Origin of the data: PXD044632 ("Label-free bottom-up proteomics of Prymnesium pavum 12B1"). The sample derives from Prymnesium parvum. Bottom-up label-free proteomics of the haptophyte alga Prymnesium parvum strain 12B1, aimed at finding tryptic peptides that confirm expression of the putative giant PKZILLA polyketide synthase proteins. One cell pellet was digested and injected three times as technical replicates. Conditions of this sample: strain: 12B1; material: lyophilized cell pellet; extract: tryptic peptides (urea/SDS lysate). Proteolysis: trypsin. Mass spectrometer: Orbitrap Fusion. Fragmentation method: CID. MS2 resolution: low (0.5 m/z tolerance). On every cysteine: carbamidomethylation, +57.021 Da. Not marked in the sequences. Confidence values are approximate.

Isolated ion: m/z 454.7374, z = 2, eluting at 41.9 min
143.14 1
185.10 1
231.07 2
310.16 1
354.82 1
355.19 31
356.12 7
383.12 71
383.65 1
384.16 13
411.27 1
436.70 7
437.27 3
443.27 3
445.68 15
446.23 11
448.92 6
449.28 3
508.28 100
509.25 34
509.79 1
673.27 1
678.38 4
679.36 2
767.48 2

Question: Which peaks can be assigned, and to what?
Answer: 310.16 -> y2 +YK; 411.27 -> y3 +T; 508.28 -> y4 +P; 678.38 -> y6 +GL; 231.07 -> b2 +ET; 383.12 -> b4-18; 445.68 -> p-18(2+); 509.25 -> y4 iso1; 679.36 -> y6 iso1

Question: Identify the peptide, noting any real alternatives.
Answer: ETGLPTYK
Estimated probability: 0.99

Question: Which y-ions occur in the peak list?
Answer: y2, y3, y4 and y6.